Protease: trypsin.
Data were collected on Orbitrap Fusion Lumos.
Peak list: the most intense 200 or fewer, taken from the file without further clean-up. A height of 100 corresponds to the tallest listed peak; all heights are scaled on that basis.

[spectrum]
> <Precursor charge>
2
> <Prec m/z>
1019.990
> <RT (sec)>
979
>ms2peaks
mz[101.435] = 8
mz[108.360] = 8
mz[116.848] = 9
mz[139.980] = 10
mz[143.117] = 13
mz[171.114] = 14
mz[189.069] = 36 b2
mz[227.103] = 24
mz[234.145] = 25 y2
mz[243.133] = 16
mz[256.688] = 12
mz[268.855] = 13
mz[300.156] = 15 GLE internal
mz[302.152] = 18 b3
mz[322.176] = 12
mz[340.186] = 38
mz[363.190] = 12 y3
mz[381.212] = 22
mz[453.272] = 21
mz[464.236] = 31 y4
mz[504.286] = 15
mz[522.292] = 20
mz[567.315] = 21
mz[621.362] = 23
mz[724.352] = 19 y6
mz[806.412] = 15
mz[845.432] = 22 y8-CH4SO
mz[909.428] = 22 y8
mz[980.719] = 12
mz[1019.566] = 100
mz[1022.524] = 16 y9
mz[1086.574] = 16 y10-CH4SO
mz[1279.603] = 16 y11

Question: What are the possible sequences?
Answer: {"MGLEDTLEQLNAM(ox)ITESK": "confident, 99%"}